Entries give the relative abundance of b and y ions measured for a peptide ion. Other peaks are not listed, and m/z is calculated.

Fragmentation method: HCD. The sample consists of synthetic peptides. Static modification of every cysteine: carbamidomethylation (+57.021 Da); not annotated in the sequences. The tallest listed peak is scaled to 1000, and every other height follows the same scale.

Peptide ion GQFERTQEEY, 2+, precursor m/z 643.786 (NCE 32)
1105.491[390] (b9)
1101.485[1000] (y8)
976.448[687] (b8)
954.416[394] (y7)
847.406[417] (b7)
825.374[190] (y6)
719.347[136] (b6)
618.299[180] (b5)
488.728[61] (b8^2)
462.198[40] (b4)
440.166[17] (y3)
424.206[25] (b7^2)
360.177[29] (b6^2)
333.156[83] (b3)
311.124[35] (y2)
186.087[915] (b2)
182.081[862] (y1)

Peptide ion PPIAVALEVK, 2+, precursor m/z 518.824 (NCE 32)
939.587[601] (y9)
890.535[94] (b9)
842.535[327] (y8)
791.466[662] (b8)
729.451[875] (y7)
662.424[275] (b7)
658.413[216] (y6)
559.345[201] (y5)
549.340[219] (b6)
488.308[117] (y4)
478.302[230] (b5)
470.297[1000] (y9^2)
379.234[211] (b4)
375.224[61] (y3)
308.197[220] (b3)
246.181[745] (y2)
195.113[115] (b2)
147.113[685] (y1)

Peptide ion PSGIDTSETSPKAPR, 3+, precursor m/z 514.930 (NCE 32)
1188.585[94] (y11)
1073.559[80] (y10)
972.511[168] (y9)
885.479[116] (y8)
787.347[39] (b8)
756.436[224] (y7)
723.365[1000] (y14^2)
679.849[670] (y13^2)
658.304[40] (b7)
655.389[208] (y6)
651.338[135] (y12^2)
594.796[607] (y11^2)
568.357[427] (y5)
537.283[301] (y10^2)
486.759[117] (y9^2)
471.304[59] (y4)
470.225[81] (b5)
443.243[50] (y8^2)
378.722[137] (y7^2)
355.198[66] (b4)
343.209[143] (y3)
328.198[89] (y6^2)
284.682[242] (y5^2)
272.172[145] (y2)
242.114[159] (b3)
185.092[293] (b2)
175.119[73] (y1)

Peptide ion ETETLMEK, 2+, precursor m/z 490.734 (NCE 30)
851.418[104] (y7)
750.370[578] (y6)
621.328[901] (y5)
520.280[660] (y4)
407.196[1000] (y3)
375.689[7] (y6^2)
311.167[13] (y5^2)
276.155[505] (y2)
231.098[186] (b2)
147.113[375] (y1)

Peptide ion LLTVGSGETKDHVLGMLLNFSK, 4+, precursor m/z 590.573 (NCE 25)
1121.639[8] (y10)
1022.570[107] (y9)
1016.530[20] (y19^2)
966.996[374] (y18^2)
938.485[31] (y17^2)
909.486[151] (y8)
894.969[45] (y16^2)
876.472[11] (b17^2)
866.459[10] (y15^2)
852.465[29] (y7)
819.930[24] (b16^2)
801.937[30] (y14^2)
754.409[14] (b15^2)
751.413[10] (y13^2)
749.400[219] (y21^3)
721.424[62] (y6)
711.705[1000] (y20^3)
687.366[7] (y12^2)
678.023[197] (y19^3)
669.357[29] (b13^2)
660.359[32] (b19^3)
645.000[251] (y18^3)
629.852[10] (y11^2)
625.993[18] (y17^3)
619.822[23] (b12^2)
608.340[89] (y5)
561.323[6] (y10^2)
534.961[14] (y14^3)
511.789[17] (y9^2)
503.275[5] (b15^3)
495.256[57] (y4)
455.247[9] (y8^2)
446.574[6] (b13^3)
426.736[4] (y7^2)
381.213[16] (y3)
361.216[11] (y6^2)
328.223[47] (b3)
304.674[6] (y5^2)
234.145[19] (y2)
227.175[242] (b2)
147.113[14] (y1)

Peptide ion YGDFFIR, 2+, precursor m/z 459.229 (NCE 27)
754.388[1000] (y6)
743.340[2] (b6)
697.367[482] (y5)
630.256[7] (b5)
582.340[366] (y4)
483.187[11] (b4)
435.271[250] (y3)
349.187[3] (y5^2)
336.119[182] (b3)
291.674[11] (y4^2)
288.203[87] (y2)
221.092[229] (b2)
175.119[102] (y1)

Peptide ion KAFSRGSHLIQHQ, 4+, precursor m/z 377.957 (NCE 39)
871.453[93] (b8)
734.394[89] (b7)
638.362[80] (y5)
525.278[139] (y4)
492.772[191] (b9^2)
436.230[231] (b8^2)
412.194[96] (y3)
284.135[1000] (y2)
147.076[880] (y1)

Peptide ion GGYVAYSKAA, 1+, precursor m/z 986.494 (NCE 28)
897.446[1000] (b9)
872.451[33] (y8)
826.409[160] (b8)
709.388[69] (y7)
698.314[324] (b7)
611.282[476] (b6)
610.320[309] (y6)
539.282[559] (y5)
448.219[899] (b5)
377.182[348] (b4)
376.219[448] (y4)
289.187[302] (y3)
278.114[332] (b3)